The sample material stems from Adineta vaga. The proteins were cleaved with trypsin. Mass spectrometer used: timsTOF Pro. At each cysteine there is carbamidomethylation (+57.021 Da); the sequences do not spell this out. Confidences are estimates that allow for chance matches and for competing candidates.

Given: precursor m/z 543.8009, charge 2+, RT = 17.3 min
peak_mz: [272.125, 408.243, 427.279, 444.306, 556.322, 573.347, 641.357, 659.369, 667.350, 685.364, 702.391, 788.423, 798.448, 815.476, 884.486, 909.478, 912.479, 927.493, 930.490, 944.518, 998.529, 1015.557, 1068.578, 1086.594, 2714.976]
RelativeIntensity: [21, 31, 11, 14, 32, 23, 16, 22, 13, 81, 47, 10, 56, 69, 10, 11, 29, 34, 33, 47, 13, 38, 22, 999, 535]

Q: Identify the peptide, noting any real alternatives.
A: AAEIEELRR (confidence 99%)

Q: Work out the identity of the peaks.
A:
ion	m/z
b3	272.13
y6++	408.24
y3-NH3	427.28
y3	444.31
y4-NH3	556.32
y4	573.35
y5-NH3	685.36
y5	702.39
y6-NH3	798.45
y6	815.48
a8	884.49
b8	912.48
y7-NH3	927.49
y7	944.52
y8-NH3	998.53
y8	1015.56
parent	1086.59

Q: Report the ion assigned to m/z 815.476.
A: m/z 815.476 is y6: the last 6 residues (IEELRR), charge 1+.

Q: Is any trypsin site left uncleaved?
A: Missed after R8; count 1.

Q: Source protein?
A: IF rod domain-containing protein (EDS130_LOCUS3752, A0A813RAY7, Adineta ricciae), residues 710 to 718 (other genes whose proteins hold it: 2).

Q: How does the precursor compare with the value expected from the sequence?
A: The deviation from the calculated m/z of 543.7987 is +4.0 ppm.